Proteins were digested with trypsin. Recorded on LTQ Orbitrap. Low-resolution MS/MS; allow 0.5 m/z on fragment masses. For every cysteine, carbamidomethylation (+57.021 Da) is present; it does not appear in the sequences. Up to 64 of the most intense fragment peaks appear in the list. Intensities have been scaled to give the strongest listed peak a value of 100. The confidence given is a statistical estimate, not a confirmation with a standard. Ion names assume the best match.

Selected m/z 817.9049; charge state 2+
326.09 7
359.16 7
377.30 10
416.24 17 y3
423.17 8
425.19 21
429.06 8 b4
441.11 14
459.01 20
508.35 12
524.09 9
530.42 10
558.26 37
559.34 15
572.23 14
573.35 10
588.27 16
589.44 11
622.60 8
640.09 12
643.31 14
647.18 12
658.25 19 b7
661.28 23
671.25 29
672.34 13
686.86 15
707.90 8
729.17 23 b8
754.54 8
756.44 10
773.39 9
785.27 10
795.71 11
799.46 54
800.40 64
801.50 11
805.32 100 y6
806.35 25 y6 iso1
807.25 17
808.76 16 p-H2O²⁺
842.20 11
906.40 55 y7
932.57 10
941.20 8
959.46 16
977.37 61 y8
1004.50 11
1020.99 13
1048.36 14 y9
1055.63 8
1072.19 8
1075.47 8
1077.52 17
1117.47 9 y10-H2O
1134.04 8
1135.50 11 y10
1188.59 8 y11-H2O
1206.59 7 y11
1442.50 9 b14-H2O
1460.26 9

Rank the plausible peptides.
1. GELEASAATPYELQR: 0.99

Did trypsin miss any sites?
There are none.

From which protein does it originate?
Large ribosomal subunit protein P3 (Os06g0701400, P56724), residues 22 to 36; it is shared, with other genes numbering 2.